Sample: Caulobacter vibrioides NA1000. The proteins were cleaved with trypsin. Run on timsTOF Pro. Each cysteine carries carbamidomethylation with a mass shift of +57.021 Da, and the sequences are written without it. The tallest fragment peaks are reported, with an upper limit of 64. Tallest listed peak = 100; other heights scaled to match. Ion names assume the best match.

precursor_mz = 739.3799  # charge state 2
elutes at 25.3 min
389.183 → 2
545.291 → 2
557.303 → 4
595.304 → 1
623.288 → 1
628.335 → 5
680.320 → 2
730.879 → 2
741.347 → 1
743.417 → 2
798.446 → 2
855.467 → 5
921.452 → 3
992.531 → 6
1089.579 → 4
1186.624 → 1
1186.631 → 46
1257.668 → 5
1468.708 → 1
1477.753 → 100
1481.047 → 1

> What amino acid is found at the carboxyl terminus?
Arginine, written R.

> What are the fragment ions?
b4 389.183; y11++ 545.291; y5 557.303; b6 623.288; y6 628.335; b7 680.320; parent-NH3++ 730.879; y8 798.446; y9 855.467; b10 921.452; y10 992.531; y11 1089.579; y12 1186.631; y13 1257.668; parent 1477.753

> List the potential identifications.
YGAPPHGGLAPGIDR [very strong, 99%]

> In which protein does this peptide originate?
Aspartate--tRNA(Asp/Asn) ligase (aspS, Q9A734), residues 543 to 557.

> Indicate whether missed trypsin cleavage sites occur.
Zero.

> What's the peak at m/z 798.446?
The peak at m/z 798.446 is the ion y8, which here means the last 8 residues (GLAPGIDR), charge 1+.